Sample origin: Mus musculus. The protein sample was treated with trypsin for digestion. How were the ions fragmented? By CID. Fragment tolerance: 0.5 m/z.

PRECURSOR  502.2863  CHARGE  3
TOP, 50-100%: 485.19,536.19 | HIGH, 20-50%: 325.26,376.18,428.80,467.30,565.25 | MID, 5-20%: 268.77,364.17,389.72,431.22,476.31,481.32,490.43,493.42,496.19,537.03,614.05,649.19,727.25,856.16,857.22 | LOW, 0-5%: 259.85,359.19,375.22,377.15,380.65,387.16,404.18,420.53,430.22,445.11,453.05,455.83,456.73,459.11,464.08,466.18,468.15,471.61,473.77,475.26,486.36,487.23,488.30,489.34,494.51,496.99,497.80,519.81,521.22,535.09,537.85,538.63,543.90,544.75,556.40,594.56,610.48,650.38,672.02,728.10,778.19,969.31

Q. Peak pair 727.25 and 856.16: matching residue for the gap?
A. That is a gap of 128.91, so it matches glutamate (E) (residue mass 129.04).

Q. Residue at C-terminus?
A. K (lysine).

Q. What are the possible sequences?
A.
1. [TMT6plex]-TPDAIELC[Carbamidomethyl]K[TMT6plex], 99%

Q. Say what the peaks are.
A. 376.18 (y1), 536.19 (y2), 268.77 (y2++), 649.19 (y3), 325.26 (y3++), 778.19 (y4), 389.72 (y4++), 614.05 (b4), 727.25 (b5), 856.16 (b6), 428.80 (b6++), 969.31 (b7), 485.19 (b7++), 565.25 (b8++), 496.19 (prec-H2O+++), 377.15 (y1 13C), 537.03 (y2 13C), 650.38 (y3 13C), 728.10 (b5 13C), 857.22 (b6 13C)

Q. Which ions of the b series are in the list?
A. b4, b5, b6, b7 and b8.

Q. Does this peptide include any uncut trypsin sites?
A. Missed sites: 0.

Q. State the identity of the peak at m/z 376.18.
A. m/z 376.18 corresponds to y1, i.e. the last residue (K), charge 1+.

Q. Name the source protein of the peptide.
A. Acetyl-coenzyme A transporter 1 (Slc33a1, Q99J27), residues 490 to 498.